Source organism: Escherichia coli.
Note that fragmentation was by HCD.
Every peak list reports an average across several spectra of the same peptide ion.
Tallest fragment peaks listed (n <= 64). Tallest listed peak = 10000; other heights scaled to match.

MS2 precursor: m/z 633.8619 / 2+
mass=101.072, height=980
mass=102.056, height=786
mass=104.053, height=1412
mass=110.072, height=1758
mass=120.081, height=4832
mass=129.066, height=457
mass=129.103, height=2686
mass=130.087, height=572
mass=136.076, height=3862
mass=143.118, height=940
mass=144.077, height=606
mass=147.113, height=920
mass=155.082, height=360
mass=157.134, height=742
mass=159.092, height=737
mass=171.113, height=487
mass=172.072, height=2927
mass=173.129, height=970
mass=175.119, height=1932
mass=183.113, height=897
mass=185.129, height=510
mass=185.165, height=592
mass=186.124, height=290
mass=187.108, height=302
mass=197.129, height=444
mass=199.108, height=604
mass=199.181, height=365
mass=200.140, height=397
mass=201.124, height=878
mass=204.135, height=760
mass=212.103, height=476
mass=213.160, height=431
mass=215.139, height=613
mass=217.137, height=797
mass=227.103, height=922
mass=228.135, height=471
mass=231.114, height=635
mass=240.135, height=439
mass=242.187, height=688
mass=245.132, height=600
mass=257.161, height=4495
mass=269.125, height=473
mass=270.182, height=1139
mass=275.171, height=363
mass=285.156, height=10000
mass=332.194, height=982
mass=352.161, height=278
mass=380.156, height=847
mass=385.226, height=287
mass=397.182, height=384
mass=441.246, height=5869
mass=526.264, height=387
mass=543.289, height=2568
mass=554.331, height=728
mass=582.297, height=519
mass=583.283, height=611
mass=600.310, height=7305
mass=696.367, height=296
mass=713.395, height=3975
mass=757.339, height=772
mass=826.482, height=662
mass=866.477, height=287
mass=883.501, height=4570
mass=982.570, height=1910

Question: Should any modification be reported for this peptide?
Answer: Yes. The peptide carries the following: carbamylation on the N-terminus.

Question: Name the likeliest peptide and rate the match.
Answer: (+43.01)-GAIVGIIGPNGAGK 0.99

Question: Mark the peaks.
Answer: 147.11 is y1, 204.14 is y2, 275.17 is y3, 332.19 is y4, 543.29 is y6, 600.31 is y7, 713.40 is y8, 826.48 is y9, 883.50 is y10, 982.57 is y11, 172.07 is b2, 285.16 is b3, 441.25 is b5, 554.33 is b6, 129.10 is y1-H2O, 130.09 is y1-NH3, 186.12 is y2-H2O, 187.11 is y2-NH3, 526.26 is y6-NH3, 583.28 is y7-NH3, 696.37 is y8-NH3, 866.48 is y10-NH3, 144.08 is a2, 257.16 is a3, 101.07 is internal GA-CO, 129.07 is internal GA, 143.12 is internal GI-CO, 155.08 is internal GP, 157.13 is internal AI-CO, 171.11 is internal GI, 185.13 is internal AI, 185.17 is internal IV-CO, 212.10 is internal PN, 213.16 is internal IV, 269.13 is internal GPN, 270.18 is internal IVG, 397.18 is internal PNGAG

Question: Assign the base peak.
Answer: Ion b3 is the peak at m/z 285.156: the first 3 residues (GAI), charge 1+.

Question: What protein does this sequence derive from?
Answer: Energy-dependent translational throttle protein EttA (ettA, P0A9W3), residues 349 to 362.

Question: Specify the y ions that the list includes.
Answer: y1, y2, y3, y4, y6, y7, y8, y9, y10 and y11.